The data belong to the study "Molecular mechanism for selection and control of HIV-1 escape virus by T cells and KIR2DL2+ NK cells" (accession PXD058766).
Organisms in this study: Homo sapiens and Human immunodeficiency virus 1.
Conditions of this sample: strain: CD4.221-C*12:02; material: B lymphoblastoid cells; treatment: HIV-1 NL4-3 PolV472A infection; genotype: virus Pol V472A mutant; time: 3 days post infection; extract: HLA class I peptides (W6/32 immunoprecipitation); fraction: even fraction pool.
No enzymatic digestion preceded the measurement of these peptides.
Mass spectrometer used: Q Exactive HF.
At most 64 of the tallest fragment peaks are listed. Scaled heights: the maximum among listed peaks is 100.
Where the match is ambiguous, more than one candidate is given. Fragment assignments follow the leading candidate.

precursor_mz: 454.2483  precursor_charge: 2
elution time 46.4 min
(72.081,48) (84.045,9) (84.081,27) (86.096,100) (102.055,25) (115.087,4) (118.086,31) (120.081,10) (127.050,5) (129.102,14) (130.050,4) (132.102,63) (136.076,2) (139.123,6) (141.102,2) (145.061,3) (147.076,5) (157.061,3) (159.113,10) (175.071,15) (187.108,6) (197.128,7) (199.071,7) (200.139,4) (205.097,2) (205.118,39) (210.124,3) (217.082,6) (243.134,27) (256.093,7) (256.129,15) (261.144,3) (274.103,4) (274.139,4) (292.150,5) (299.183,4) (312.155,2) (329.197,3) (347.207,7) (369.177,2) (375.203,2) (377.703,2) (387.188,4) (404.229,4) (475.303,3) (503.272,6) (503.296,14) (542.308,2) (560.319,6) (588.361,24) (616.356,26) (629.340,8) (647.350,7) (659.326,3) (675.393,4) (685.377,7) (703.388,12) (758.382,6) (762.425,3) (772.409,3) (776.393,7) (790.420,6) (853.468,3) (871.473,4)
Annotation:
- 132.10: y1
- 261.14: y2
- 200.14: b2
- 347.21: b3
- 404.23: b4
- 503.30: b5
- 560.32: b6
- 647.35: b7
- 776.39: b8
- 243.13: y2-H2O
- 387.19: y4-H2O
- 329.20: b3-H2O
- 542.31: b6-H2O
- 629.34: b7-H2O
- 758.38: b8-H2O
- 475.30: a5
- 127.05: int GS-H2O
- 145.06: int GS
- 199.07: int SE-H2O
- 205.10: int FG
- 217.08: int SE
- 256.09: int GSE-H2O
- 274.10: int GSE
- 375.20: int AFGV
- 72.08: imm V
- 84.05: imm E-H2O
- 84.08: imm K-NH3
- 86.10: imm L/I
- 102.06: imm E
- 120.08: imm F
Match: KAFGVGSEL (prob. 99%)
PTMs: none | Matched intensity: 60% | Protein match: Zinc finger protein 529 (ZNF529, Q6P280) | Protein positions: 429-437 | Organism: Homo sapiens | Observed mass: 906.482 Da
Probably mixed in: AARFGISSV (2+), giving y1 118.09, y2 205.12, y3 292.15, b3 299.18, b5 503.27, b6 616.36, b7 703.39, b8 790.42